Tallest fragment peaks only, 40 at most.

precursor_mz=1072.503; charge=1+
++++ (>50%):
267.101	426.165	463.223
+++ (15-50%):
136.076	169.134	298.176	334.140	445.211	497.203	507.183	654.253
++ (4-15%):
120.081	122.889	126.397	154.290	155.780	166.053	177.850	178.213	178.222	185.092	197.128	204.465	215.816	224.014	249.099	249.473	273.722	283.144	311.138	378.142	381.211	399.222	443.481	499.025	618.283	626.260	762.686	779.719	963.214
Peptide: YFDAIPVTM(ox)
Chance of being right: 0.99
Elemental formula: C50H73N9O15S
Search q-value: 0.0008
Protein match: Lysophosphatidylcholine acyltransferase 1 (LPCAT1, Q8NF37)
Fragment assignments: 166.053 y1, 267.101 y2, 463.223 y4, 311.138 b2, 426.165 b3, 497.203 b4, 399.222 y4-CH4SO, 445.211 y4-H2O, 283.144 a2, 169.134 internal PV-CO, 197.128 internal PV, 298.176 internal PVT, 334.140 internal FDA, 120.081 immonium F, 136.076 immonium Y

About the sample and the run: Sampled organism(s): Homo sapiens. Experimental condition: extract: HLA-I bound peptides (immunoprecipitation). Digestion: none; peptides measured without protease treatment. Recorded with HCD fragmentation (instrument: Orbitrap Fusion Lumos).